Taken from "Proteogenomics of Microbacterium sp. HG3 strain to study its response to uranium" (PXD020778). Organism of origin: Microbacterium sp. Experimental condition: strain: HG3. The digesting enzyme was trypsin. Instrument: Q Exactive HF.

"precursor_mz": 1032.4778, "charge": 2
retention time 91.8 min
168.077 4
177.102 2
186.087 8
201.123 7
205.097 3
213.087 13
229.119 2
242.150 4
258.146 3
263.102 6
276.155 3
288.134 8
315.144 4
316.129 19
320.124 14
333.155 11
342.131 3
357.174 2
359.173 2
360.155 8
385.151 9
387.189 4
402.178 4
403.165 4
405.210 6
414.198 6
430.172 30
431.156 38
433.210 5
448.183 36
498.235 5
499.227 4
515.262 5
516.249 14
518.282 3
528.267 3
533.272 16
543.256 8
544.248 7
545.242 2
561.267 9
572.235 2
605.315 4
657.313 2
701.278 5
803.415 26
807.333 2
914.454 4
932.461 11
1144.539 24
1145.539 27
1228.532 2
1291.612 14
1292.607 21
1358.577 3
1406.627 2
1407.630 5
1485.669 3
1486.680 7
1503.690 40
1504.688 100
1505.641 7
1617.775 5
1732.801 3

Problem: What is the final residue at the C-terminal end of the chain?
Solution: K, lysine.

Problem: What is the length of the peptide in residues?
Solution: Its length is 18 residues.

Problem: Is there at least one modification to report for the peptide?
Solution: Negative.

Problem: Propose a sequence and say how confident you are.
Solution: QGFDIPDFPDEPTSLEEK 99%

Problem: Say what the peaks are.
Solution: 276.155 [y2], 518.282 [y4], 605.315 [y5], 803.415 [y7], 932.461 [y8], 1144.539 [y10], 1291.612 [y11], 1406.627 [y12], 1503.690 [y13], 186.087 [b2], 333.155 [b3], 448.183 [b4], 561.267 [b5], 1358.577 [b12], 258.146 [y2-H2O], 387.189 [y3-H2O], 914.454 [y8-H2O], 1485.669 [y13-H2O], 1486.680 [y13-NH3], 168.077 [b2-H2O], 315.144 [b3-H2O], 316.129 [b3-NH3], 430.172 [b4-H2O], 431.156 [b4-NH3], 543.256 [b5-H2O], 544.248 [b5-NH3], 533.272 [a5], 177.102 [int. GF-CO], 201.123 [int. SL], 205.097 [int. GF], 213.087 [int. PD], 229.119 [int. DI], 263.102 [int. FD], 320.124 [int. GFD], 342.131 [int. PDE], 360.155 [int. PDF], 433.210 [int. GFDI], 528.267 [int. PTSLE], 572.235 [int. PDFPD], 657.313 [int. PTSLEE], 701.278 [int. PDFPDE], 1145.539 [y10 M+1], 1292.607 [y11 M+1]

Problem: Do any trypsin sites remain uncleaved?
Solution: No missed cleavages.

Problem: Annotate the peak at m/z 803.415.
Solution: m/z 803.415: y7, the last 7 residues (PTSLEEK), charge 1+.

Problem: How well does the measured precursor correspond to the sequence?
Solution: The computed m/z is 1032.4758; the error is therefore +1.9 ppm.